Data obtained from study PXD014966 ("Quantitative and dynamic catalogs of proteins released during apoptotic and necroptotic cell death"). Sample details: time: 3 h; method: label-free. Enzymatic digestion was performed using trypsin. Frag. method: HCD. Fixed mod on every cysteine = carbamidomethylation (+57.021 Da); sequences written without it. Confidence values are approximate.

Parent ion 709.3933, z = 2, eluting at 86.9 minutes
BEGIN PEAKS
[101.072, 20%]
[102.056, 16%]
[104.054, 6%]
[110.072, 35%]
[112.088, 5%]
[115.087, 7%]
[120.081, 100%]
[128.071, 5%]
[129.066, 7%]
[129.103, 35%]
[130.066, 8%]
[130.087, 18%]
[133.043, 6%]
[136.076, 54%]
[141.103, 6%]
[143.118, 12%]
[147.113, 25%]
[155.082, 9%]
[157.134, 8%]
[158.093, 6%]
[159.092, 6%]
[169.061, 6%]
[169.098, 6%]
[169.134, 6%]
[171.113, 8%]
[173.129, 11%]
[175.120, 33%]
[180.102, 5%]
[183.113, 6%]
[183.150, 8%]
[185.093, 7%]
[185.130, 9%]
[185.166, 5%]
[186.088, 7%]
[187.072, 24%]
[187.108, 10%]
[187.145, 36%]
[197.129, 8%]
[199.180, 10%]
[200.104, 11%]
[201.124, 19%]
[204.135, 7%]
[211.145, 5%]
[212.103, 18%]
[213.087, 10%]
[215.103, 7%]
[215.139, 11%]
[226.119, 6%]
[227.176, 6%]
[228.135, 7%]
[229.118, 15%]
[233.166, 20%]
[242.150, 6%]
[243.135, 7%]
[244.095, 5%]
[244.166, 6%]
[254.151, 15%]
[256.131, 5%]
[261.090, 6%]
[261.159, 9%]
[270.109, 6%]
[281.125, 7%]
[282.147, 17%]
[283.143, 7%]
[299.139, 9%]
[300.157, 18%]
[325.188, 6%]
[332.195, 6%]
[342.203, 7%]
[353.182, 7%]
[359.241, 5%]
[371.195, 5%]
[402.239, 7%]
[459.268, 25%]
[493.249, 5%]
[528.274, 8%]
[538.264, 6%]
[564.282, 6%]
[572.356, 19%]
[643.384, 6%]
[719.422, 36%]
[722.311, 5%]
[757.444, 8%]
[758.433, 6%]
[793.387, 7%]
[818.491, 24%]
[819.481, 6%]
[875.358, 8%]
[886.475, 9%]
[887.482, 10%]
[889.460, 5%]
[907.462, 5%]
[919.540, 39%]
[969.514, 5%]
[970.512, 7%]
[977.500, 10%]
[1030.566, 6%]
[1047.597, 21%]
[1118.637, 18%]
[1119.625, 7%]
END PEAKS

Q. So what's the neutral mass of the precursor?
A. A neutral mass of 1416.772 Da follows from (m/z − 1.00728) × 2.

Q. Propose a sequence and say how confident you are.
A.
* EGIAQTVFLGLNR [99%]

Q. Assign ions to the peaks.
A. imm. Q at 101.07 | a1 at 102.06 | imm. R-NH3 at 112.09 | imm. F at 120.08 | y1-NH3 at 158.09 | b2-H2O at 169.06 | y1 at 175.12 | b2 at 187.07 | internal GIA at 242.15 | b3-H2O at 282.15 | b3 at 300.16 | b4-H2O at 353.18 | b4 at 371.20 | y4 at 459.27 | y5 at 572.36 | y6 at 719.42 | y7 at 818.49 | y8 at 919.54 | y9-NH3 at 1030.57 | y9 at 1047.60 | y10 at 1118.64

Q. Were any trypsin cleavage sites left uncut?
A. The peptide contains none.